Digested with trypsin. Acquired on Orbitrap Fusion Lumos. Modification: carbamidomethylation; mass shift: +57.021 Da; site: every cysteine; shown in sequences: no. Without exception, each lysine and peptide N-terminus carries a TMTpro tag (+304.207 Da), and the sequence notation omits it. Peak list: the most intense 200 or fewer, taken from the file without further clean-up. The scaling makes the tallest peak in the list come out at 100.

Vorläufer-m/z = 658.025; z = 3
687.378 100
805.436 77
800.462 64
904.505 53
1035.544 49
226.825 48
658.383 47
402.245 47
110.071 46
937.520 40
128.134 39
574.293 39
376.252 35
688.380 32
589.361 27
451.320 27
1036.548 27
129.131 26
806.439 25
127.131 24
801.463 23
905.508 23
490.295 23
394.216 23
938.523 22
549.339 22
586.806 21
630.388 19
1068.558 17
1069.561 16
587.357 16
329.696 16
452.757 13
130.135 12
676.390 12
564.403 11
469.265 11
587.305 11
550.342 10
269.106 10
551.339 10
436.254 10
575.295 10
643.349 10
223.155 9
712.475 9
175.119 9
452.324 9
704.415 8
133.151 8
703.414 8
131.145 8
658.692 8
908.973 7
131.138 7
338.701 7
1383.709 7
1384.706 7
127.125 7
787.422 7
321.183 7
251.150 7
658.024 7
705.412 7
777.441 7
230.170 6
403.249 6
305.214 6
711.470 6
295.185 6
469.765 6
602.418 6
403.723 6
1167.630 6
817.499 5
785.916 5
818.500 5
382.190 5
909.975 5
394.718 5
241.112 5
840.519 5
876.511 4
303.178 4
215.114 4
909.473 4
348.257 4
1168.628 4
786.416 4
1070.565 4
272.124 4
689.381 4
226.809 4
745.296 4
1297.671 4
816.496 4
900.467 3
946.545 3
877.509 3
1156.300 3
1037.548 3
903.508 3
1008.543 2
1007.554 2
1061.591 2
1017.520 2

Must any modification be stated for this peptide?
Yes: deamidation on Q5.

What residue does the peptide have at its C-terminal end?
Arginine (R).

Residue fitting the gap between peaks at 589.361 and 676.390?
A residue mass of 87.032, that of serine (S), matches the observed gap of 87.029.

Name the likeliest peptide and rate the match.
ANVSQ(+0.98)VMHIIGDVAGR - 99%

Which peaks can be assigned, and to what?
{"110.071": "H immonium", "127.125": "tag reporter", "127.131": "tag reporter", "128.134": "tag reporter", "129.131": "tag reporter", "130.135": "tag reporter", "131.138": "tag reporter", "131.145": "tag reporter", "133.151": "tag reporter", "175.119": "y1", "215.114": "y2-NH3", "223.155": "internal-HI-CO", "241.112": "internal-MH-CO", "251.150": "internal-HI", "269.106": "internal-MH", "272.124": "internal-GDV", "303.178": "y3", "305.214": "intact tag", "348.257": "a1", "376.252": "b1", "382.190": "internal-MHI", "402.245": "y4", "403.249": "y4 isotope", "469.265": "y9 2+", "469.765": "y9 2+ isotope", "490.295": "b2", "574.293": "y6", "575.295": "y6 isotope", "586.806": "b8 2+", "587.305": "b8 2+ isotope", "589.361": "b3", "643.349": "b9 2+", "658.024": "precursor 3+", "676.390": "b4", "687.378": "y7", "688.380": "y7 isotope", "689.381": "y7 2nd isotope", "777.441": "a5", "785.916": "b12 2+", "786.416": "b12 2+ isotope", "787.422": "b5-H2O", "800.462": "y8", "801.463": "y8 isotope", "805.436": "b5", "806.439": "b5 isotope", "876.511": "a6", "877.509": "a6 isotope", "904.505": "b6", "905.508": "b6 isotope", "937.520": "y9", "938.523": "y9 isotope", "1007.554": "a7", "1035.544": "b7", "1036.548": "b7 isotope", "1037.548": "b7 2nd isotope", "1068.558": "y10", "1069.561": "y10 isotope", "1070.565": "y10 2nd isotope", "1167.630": "y11", "1168.628": "y11 isotope", "1383.709": "y13", "1384.706": "y13 isotope"}

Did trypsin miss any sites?
It has none.

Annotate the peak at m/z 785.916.
m/z 785.916 is identified as b12 2+, representing the first 12 residues (ANVSQVMHIIGD), charge 2+.

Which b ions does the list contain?
b1, b2, b3, b4, b5, b6, b7, b8, b9 and b12.